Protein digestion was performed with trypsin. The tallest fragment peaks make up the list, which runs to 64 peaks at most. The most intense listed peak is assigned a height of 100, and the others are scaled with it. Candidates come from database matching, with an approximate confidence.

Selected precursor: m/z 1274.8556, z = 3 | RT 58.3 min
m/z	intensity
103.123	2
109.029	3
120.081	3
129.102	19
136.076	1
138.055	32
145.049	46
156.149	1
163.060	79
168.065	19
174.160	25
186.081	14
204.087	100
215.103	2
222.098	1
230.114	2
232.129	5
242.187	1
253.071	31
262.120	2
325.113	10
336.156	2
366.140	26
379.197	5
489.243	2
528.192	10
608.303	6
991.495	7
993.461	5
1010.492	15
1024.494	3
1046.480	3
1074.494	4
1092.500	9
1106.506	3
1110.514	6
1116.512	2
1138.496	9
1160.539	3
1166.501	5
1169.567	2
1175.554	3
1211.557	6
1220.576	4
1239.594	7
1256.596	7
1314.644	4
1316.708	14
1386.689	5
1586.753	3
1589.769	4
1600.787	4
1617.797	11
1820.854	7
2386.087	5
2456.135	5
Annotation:
ion	m/z
HexNAc	204.087
HexNAc fragment	138.055
HexHexNAc	366.140
HexNAc-2H2O	168.065
b9	1010.492
Y0	1617.797
Hex2HexNAc	528.192
b11	1239.594
Y1	1820.854
y5	608.303
y2	232.129
b9-NH3	993.461
y3	379.197
immonium F	120.081
y10	1169.567
int(FN)	262.120
b3	336.156
y4-H2O	489.243
y2-NH3	215.103
int(TQ)	230.114
immonium Y	136.076
Proposed peptides:
#1 AYTINSFNVTQFNV carrying about 2205 Da of N-glycan of unsettled composition (probable, 90%)
Neutral mass: 3821.545 Da